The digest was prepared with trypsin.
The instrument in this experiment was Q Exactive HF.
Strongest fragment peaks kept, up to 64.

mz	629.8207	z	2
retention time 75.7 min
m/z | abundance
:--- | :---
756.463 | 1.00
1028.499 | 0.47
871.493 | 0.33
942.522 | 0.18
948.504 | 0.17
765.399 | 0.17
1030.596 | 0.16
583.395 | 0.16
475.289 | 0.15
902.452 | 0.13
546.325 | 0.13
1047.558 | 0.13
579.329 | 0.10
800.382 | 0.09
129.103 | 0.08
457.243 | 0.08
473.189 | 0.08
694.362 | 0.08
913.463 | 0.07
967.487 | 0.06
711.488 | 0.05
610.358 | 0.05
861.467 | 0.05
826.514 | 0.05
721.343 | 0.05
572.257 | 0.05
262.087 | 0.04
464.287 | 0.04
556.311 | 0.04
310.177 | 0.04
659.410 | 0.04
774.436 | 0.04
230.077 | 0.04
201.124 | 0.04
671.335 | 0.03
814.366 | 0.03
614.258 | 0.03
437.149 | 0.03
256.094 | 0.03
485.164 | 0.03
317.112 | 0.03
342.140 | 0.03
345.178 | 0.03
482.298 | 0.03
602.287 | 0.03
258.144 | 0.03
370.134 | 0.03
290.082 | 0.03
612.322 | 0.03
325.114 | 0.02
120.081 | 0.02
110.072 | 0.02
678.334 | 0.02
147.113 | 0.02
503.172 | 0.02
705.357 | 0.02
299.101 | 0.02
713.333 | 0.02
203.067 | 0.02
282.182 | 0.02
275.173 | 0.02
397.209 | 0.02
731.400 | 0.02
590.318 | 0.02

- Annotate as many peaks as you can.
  [(129.10, "y(1)-H2O"), (147.11, "y(1)"), (230.08, "b(3)"), (258.14, "y(2)-NH3"), (275.17, "y(2)"), (282.18, "int. PLA"), (299.10, "b(4)-H2O"), (317.11, "b(4)"), (370.13, "b(5)-H2O"), (397.21, "int. ADPL"), (475.29, "y(4)"), (482.30, "int. PLASL"), (485.16, "b(6)-H2O"), (503.17, "b(6)"), (546.33, "y(5)"), (610.36, "int. PLASLQ"), (659.41, "y(6)"), (756.46, "y(7)"), (871.49, "y(8)"), (942.52, "y(9)")]

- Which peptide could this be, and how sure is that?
  GGDSADPLASLQK (99%)

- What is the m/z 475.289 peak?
  m/z 475.289 = y(4); the last 4 residues (SLQK), charge 1+.

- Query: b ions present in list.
  b3, b4 and b6.

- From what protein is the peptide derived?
  peptidylprolyl isomerase (BN1205_099250, B6K996, Toxoplasma gondii), residues 433 to 445.